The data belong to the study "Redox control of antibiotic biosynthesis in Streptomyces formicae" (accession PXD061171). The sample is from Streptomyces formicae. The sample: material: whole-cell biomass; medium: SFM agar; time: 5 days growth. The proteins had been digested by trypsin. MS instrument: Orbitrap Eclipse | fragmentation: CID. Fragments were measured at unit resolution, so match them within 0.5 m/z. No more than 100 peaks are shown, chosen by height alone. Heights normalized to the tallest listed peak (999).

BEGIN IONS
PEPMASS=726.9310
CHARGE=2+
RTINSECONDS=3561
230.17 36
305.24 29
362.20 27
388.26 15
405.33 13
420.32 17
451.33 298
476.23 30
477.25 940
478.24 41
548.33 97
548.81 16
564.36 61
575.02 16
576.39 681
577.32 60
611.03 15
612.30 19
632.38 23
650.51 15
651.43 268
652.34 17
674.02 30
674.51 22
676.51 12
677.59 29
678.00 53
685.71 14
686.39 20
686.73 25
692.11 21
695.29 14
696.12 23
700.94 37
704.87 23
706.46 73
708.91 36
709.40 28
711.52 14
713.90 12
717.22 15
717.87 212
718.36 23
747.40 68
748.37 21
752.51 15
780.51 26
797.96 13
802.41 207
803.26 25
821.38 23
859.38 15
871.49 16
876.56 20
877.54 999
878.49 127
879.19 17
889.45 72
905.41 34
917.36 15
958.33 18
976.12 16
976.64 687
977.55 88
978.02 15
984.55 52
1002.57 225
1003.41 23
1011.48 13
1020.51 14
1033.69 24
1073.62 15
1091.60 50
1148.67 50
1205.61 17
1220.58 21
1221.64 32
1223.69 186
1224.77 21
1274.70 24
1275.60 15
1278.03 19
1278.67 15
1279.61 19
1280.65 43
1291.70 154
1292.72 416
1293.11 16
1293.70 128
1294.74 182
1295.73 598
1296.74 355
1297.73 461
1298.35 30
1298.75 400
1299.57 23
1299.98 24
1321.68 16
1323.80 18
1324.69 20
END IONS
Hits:
#1 [TMTpro]-GDVPESLK[TMTpro], probability 0.99
Precursor mass error: -0.4 ppm; Share of listed intensity explained: 54%; Backbone bonds with an ion: 7 of 7; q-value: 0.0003; Source protein: Chaperone protein ClpB (clpB, A0A291QCB4); Residues: 227-234; Taxon: Streptomyces formicae
Fragment assignments:
  362.20 b1+
  451.33 y1+
  477.25 b2+
  478.24 b2+ isotope
  548.33 a3+
  564.36 y2+
  576.39 b3+
  577.32 b3+ isotope
  651.43 y3+
  652.34 y3+ isotope
  717.87 p-H2O++
  780.51 y4+
  802.41 b5+
  803.26 b5+ isotope
  877.54 y5+
  878.49 y5+ isotope
  889.45 b6+
  976.64 y6+
  977.55 y6+ isotope
  984.55 b7-H2O+
  1002.57 b7+
  1003.41 b7+ isotope
  1091.60 y7+